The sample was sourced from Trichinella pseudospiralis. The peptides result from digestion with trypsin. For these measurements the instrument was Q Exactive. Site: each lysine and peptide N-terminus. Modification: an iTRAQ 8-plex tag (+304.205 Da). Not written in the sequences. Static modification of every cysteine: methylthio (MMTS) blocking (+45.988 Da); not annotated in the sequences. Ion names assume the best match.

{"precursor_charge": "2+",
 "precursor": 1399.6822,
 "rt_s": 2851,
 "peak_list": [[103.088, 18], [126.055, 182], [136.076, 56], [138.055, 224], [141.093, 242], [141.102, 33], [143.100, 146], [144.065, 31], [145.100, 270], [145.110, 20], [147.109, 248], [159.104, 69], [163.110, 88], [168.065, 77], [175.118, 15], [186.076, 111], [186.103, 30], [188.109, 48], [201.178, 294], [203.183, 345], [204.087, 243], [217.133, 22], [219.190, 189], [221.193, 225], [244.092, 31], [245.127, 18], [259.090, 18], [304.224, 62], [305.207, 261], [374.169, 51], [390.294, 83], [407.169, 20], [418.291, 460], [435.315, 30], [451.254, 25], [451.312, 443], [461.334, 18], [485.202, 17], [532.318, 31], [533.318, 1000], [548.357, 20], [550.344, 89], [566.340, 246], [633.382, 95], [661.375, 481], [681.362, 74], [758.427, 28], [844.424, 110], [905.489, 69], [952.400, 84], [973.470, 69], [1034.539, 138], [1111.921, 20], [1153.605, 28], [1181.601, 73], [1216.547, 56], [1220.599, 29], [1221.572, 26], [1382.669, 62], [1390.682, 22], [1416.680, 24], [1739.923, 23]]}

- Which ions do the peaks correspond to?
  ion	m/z
y1 +K	451.31
y2 +D	566.34
y3 +D	681.36
y4 +Y	844.42
y5 +E	973.47
y7 +NE	1216.55
y9 +SL	1416.68
b1 +I	418.29
b2 +D	533.32
b3 +Q	661.38
b4 +P	758.43
b5 +F	905.49
b6 +E	1034.54
b7 +F	1181.60
b9 +SN	1382.67
a1	390.29
a3	633.38
a7	1153.61
prec-H2O++	1390.68
internal PF-CO	217.13
internal DQ	244.09
internal PF	245.13
internal EE	259.09
internal PFE	374.17
Imm-Y	136.08
cleaved tag	305.21

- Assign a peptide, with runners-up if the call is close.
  {"IDQPFEFSNSLNEEYDDK": "99%"}

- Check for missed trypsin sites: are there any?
  None were missed.

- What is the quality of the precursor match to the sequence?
  Theory gives m/z 1399.6845; the error is then -1.6 ppm.